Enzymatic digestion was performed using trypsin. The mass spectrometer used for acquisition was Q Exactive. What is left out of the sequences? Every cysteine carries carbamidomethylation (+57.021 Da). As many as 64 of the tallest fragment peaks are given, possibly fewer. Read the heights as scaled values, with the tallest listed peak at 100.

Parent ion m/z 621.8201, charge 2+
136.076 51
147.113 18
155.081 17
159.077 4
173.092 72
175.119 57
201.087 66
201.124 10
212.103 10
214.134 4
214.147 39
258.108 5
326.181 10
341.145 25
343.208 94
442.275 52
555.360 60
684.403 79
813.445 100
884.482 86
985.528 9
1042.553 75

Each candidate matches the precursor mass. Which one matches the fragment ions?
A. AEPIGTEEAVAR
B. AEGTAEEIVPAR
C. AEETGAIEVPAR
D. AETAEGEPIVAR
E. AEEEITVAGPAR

Pick B, AEGTAEEIVPAR. Count the b and y ions that match: 3 for A, 11 for B, 6 for C, 5 for D and 4 for E.

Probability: 99%
Identified fragments: 813.445 -> y7, 343.208 -> y3, 884.482 -> y8, 684.403 -> y6, 1042.553 -> y10, 173.092 -> a2, 201.087 -> b2, 555.360 -> y5, 175.119 -> y1, 442.275 -> y4, 341.145 -> b4-H2O, 326.181 -> y3-NH3, 985.528 -> y9, 258.108 -> b3, 159.077 -> internal GT